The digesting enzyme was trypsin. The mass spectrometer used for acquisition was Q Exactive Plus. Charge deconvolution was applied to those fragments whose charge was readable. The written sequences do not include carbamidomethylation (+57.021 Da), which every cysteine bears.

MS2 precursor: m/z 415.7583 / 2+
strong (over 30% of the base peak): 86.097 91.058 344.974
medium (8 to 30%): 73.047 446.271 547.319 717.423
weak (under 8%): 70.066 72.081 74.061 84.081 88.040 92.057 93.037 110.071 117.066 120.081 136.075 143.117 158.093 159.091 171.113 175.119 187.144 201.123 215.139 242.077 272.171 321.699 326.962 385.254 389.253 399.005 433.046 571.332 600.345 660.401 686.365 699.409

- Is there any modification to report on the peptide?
  No, nothing to report.

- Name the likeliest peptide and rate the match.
  1) LGLTGTLR [very high, 99%]

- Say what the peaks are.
  175.12 [y1] | 389.25 [y3] | 446.27 [y4] | 547.32 [y5] | 660.40 [y6] | 717.42 [y7] | 171.11 [b2] | 158.09 [y1-NH3] | 321.70 [y6-H2O^2] | 699.41 [y7-H2O] | 143.12 [a2] | 74.06 [T immonium] | 86.10 [L/I immonium]

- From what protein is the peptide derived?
  DUF2138 domain-containing protein (CAZ10_20860, A0A241XMF8), residues 126 to 133 (shared; other genes: 6).

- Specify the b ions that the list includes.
  b2.